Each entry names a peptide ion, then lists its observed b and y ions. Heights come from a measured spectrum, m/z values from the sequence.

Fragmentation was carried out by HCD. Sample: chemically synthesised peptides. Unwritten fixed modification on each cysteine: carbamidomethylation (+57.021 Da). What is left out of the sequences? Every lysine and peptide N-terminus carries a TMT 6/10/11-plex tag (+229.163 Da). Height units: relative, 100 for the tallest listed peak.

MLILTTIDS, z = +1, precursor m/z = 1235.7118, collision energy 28
474.295 19 b_2
587.379 78 b_3
700.463 85 b_4
801.511 76 b_5
902.558 62 b_6
1015.642 43 b_7
1130.669 100 b_8

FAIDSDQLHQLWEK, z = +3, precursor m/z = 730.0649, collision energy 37
376.276 59 y_1
377.239 20 b_1
448.276 21 b_2
505.318 55 y_2
535.303 20 y_6^2
561.360 29 b_3
628.827 36 b_9^2
655.875 1 y_8^2
676.387 48 b_4
691.398 100 y_3
692.857 47 b_10^2
749.399 12 b_11^2
756.904 3 y_10^2
763.419 13 b_5
804.482 84 y_4
878.446 68 b_6
906.478 1 y_13^2
906.960 4 b_13^2
932.540 48 y_5
1006.504 89 b_7
1069.599 17 y_6
1119.588 68 b_8
1182.683 3 y_7
1256.647 4 b_9

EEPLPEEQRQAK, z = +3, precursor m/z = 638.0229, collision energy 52
224.160 1 y_2^2
359.213 100 b_1
366.240 2 y_4^2
376.276 39 y_1
430.269 8 y_5^2
447.313 32 y_2
488.255 95 b_2
494.790 2 y_6^2
575.371 16 y_3
585.308 43 b_3
607.838 4 y_8^2
698.392 29 b_4
712.907 1 y_10^2
859.531 2 y_5
924.488 3 b_6
1053.530 2 b_7
1214.669 5 y_8

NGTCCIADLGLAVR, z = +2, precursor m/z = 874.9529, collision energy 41
175.119 54 y_1
274.187 6 y_2
344.213 24 b_1
401.235 11 b_2
502.282 11 b_3
515.330 10 y_5
628.414 100 y_6
662.313 14 b_4
703.350 2 y_13^2
743.441 7 y_7
814.478 7 y_8
822.344 28 b_5
927.562 5 y_9
935.428 10 b_6
1006.465 6 b_7
1087.593 5 y_10
1121.492 30 b_8
1234.576 3 b_9
1247.624 4 y_11
1291.597 7 b_10
1348.671 1 y_12
1404.681 1 b_11
1405.693 5 y_13
1475.718 1 b_12

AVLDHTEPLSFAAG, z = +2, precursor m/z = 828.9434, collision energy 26
301.207 7 b_1
400.276 4 b_2
498.272 46 b_7^2
513.360 3 b_3
546.798 18 b_8^2
603.340 40 b_9^2
628.387 21 b_4
646.856 32 b_10^2
662.351 28 y_7
720.390 22 b_11^2
755.909 100 b_12^2
765.446 11 b_5
791.427 46 b_13^2
866.493 10 b_6
995.536 47 b_7
1205.673 3 b_9

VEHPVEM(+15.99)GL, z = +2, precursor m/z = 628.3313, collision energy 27
189.123 4 y_2
329.239 3 b_1
336.159 24 y_3
346.700 3 b_4^2
396.234 16 b_5^2
458.281 11 b_2
460.756 55 b_6^2
465.201 20 y_4
534.273 100 b_7^2
562.784 52 b_8^2
564.270 1 y_5
595.340 87 b_3
661.323 45 y_6
692.393 3 b_4
791.461 44 b_5
798.381 2 y_7
920.504 18 b_6

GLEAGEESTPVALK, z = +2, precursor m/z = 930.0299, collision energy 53
287.192 100 b_1
376.276 27 y_1
400.276 50 b_2
489.360 8 y_2
529.318 60 b_3
560.397 7 y_3
600.355 20 b_4
657.377 21 b_5
659.465 1 y_4
756.518 2 y_5
786.419 17 b_6
915.462 8 b_7
1002.494 3 b_8

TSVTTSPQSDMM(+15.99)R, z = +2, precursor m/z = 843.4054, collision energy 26
175.119 27 y_1
331.218 47 b_1
418.250 25 b_2
453.195 96 y_3
517.318 57 b_3
618.366 38 b_4
655.254 6 y_5
719.414 34 b_5
806.446 67 b_6
880.365 37 y_7
967.397 23 y_8
1031.557 12 b_8
1068.445 23 y_9
1118.589 7 b_9
1169.493 36 y_10
1233.616 100 b_10
1268.561 13 y_11
1355.593 25 y_12
1364.656 13 b_11
1511.692 13 b_12

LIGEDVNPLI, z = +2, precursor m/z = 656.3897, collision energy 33
245.186 5 y_2
342.239 27 y_3
343.254 6 b_1
456.282 1 y_4
456.338 6 b_2
513.360 2 b_3
757.429 43 b_5
856.498 25 b_6
969.525 3 y_9
970.541 100 b_7
1180.677 1 b_9

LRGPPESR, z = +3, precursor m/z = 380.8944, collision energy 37
175.119 92 y_1
250.181 52 b_2^2
262.151 86 y_2
278.692 17 b_3^2
293.153 8 y_5^2
327.218 23 b_4^2
343.254 23 b_1
375.745 17 b_5^2
391.194 16 y_3
399.714 7 y_7^2
440.266 21 b_6^2
488.246 100 y_4
585.299 20 y_5
642.321 25 y_6

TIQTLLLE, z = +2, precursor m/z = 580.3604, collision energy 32
148.060 18 y_1
261.145 41 y_2
331.218 2 b_1
374.229 2 y_3
444.302 5 b_2
572.361 13 b_3
673.408 60 b_4
786.492 100 b_5
899.576 81 b_6
1012.660 4 b_7